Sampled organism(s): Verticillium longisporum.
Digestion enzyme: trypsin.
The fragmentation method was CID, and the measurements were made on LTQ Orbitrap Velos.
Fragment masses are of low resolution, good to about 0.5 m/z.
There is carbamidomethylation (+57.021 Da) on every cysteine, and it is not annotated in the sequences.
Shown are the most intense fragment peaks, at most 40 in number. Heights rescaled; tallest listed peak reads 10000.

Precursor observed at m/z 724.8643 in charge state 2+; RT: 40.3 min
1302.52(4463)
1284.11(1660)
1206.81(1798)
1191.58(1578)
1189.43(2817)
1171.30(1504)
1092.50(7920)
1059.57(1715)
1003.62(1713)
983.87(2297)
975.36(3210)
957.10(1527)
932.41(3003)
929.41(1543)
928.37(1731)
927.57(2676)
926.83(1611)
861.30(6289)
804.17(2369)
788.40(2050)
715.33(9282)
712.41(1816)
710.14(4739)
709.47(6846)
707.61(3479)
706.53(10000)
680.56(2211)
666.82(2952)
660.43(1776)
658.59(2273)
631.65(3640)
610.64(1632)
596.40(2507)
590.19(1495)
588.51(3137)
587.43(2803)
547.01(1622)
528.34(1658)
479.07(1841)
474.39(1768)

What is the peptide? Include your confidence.
* SVAVCAGSGWDVIK (confidence 99%)

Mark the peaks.
660.43 (y5) | 861.30 (y8) | 932.41 (y9) | 1092.50 (y10) | 1191.58 (y11) | 596.40 (y11^2) | 631.65 (y12^2) | 975.36 (b10) | 1189.43 (b12) | 1302.52 (b13)

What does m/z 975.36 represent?
m/z 975.36 is due to b10, that is, the first 10 residues (SVAVCAGSGW), charge 1+.